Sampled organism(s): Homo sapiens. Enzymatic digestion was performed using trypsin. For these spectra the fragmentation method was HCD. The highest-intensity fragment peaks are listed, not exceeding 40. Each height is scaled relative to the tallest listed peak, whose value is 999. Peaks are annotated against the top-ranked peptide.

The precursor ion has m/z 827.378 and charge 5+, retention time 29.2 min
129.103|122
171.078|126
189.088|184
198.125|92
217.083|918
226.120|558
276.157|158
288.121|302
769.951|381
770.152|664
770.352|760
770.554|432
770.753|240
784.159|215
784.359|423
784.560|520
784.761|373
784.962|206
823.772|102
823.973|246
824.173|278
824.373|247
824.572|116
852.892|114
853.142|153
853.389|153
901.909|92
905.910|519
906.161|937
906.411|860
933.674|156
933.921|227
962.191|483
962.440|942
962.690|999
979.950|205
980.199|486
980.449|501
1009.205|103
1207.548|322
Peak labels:
mz,ion
129.10,y1-H2O
189.09,a2
217.08,b2
276.16,y2
288.12,b3
769.95,y32⁵⁺
770.15,y32⁵⁺ M+1
770.35,y32⁵⁺ M+2
770.55,y32⁵⁺ M+3
784.16,y33⁵⁺
784.36,y33⁵⁺ M+1
784.56,y33⁵⁺ M+2
784.76,y33⁵⁺ M+3
823.77,precursor-H2O⁵⁺
823.97,precursor-NH3⁵⁺
824.17,precursor-NH3⁵⁺ M+1
824.37,precursor-NH3⁵⁺ M+2
824.57,precursor-NH3⁵⁺ M+3
1207.55,y30³⁺
Interpretation: TDAPQPDVKEEEEEKEEEKDKGDEEEEGEEKLEEK [toss-up, 60%]